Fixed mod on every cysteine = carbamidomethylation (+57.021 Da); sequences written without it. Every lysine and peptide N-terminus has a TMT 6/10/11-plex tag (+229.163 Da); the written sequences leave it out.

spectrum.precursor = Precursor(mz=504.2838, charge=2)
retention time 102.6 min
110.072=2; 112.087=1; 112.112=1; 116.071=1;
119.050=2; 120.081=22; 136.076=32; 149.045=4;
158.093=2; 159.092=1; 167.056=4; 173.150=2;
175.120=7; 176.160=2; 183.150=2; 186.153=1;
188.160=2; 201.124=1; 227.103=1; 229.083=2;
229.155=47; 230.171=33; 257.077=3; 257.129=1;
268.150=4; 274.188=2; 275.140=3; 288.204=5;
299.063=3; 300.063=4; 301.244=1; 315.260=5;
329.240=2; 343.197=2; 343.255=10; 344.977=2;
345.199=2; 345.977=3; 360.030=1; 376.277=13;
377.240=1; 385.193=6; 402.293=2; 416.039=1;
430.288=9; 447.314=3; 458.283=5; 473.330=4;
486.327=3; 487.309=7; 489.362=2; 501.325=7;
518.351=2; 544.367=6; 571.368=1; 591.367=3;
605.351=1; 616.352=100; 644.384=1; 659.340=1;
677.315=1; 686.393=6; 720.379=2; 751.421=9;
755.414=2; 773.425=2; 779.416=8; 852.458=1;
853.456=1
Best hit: LSADYPL
Reliability: 80%
Competing matches: none in contention
Observed mass: 1006.553 Da
Assigned peaks:
ion	m/z
y2+	229.155
b1+	343.255
b2+	430.288
b3+	501.325
b4+	616.352
b5+	779.416
a1+	315.260
a2+	402.293
a3+	473.330
a5+	751.421
Y immonium	136.076
intact tag	230.171

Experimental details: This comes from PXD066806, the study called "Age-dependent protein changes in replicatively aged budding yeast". Species sampled: Saccharomyces cerevisiae. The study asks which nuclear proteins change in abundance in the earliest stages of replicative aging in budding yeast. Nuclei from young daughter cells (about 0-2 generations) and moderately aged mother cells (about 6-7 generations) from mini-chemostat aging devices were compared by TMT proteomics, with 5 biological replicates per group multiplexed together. Digested with trypsin. Acquired on Q Exactive.